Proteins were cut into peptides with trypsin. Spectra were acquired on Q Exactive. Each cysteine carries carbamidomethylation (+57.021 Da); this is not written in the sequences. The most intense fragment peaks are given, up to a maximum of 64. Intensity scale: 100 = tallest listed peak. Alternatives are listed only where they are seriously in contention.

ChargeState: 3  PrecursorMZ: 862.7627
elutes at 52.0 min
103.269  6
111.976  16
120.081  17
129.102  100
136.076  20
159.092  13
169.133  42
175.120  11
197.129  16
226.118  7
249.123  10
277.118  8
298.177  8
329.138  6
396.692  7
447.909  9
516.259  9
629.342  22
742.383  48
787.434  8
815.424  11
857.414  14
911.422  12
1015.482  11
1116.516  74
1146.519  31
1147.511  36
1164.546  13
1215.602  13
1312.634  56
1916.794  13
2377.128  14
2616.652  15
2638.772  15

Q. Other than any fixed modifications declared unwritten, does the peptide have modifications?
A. Nope.

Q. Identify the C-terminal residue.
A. The residue is arginine (R).

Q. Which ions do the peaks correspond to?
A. {"175.120": "y1", "742.383": "y6", "857.414": "y7", "1015.482": "y9", "1116.516": "y10", "1215.602": "y11", "1312.634": "y12", "516.259": "b4", "629.342": "b5", "815.424": "b6", "1146.519": "b9", "911.422": "y8-NH3", "169.133": "int PV-CO", "197.129": "int PV", "298.177": "int PVT", "136.076": "Y immonium", "159.092": "W immonium"}

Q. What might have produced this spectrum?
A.
#1 LRDMIWTDDKPVTSADYAYGIR 0.99

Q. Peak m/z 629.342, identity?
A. That peak, m/z 629.342, is b5: the first 5 residues (LRDMI), charge 1+.

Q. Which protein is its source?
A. Oligopeptide ABC transporter substrate-bindingprotein (TPE_2092, S6A4N0, Treponema pedis), residues 97 to 118.

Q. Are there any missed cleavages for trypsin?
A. Missed after R2; count 1.

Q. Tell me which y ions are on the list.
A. y1, y6, y7, y9, y10, y11 and y12.